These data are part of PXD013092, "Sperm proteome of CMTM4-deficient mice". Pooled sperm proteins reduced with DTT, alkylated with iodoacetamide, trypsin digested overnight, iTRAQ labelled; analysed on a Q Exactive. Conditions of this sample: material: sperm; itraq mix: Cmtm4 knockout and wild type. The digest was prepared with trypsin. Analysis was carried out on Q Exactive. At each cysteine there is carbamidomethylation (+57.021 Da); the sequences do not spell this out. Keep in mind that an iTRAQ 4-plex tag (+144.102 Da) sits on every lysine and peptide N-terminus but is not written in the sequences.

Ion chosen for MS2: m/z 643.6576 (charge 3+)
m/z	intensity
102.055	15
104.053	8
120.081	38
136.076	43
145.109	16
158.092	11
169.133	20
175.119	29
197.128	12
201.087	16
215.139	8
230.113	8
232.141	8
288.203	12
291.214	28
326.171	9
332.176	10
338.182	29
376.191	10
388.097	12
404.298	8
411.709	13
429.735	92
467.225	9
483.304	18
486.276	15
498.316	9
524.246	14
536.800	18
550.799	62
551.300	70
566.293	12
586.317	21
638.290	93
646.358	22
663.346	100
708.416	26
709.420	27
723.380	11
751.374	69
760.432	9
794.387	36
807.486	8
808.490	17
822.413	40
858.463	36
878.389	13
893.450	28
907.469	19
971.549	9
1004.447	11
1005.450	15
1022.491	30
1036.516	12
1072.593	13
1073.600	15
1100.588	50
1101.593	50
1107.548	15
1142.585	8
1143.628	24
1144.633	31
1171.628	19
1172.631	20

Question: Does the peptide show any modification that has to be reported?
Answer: No modification to report.

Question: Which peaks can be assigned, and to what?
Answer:
y1+ +R: 175.12
y2+ +Y: 338.18
y3+ +E: 467.23
y4+ +V: 566.29
y5+ +P: 663.35
y5++: 332.18
y6+ +M: 794.39
y7+ +I: 907.47
y8+ +E: 1036.52
y9+ +A: 1107.55
b1+ +S: 232.14
b3+ +YE: 524.25
b4+ +N: 638.29
b5+ +L: 751.37
b6+ +A: 822.41
b7+ +A: 893.45
b8+ +E: 1022.49
y1-NH3+: 158.09
a5+: 723.38
int(PVE): 326.17
Imm-E: 102.06
Imm-M: 104.05
Imm-Y: 136.08
cleaved tag: 145.11

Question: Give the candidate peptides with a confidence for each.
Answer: SYENLAAEIMPVEYR - 0.99

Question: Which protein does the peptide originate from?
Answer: Protein Hook homolog 1 (Hook1, Q8BIL5), residues 450 to 464.

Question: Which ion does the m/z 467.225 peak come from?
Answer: Ion: y3+. m/z: 467.225. Corresponds to the last 3 residues (EYR), charge 1+.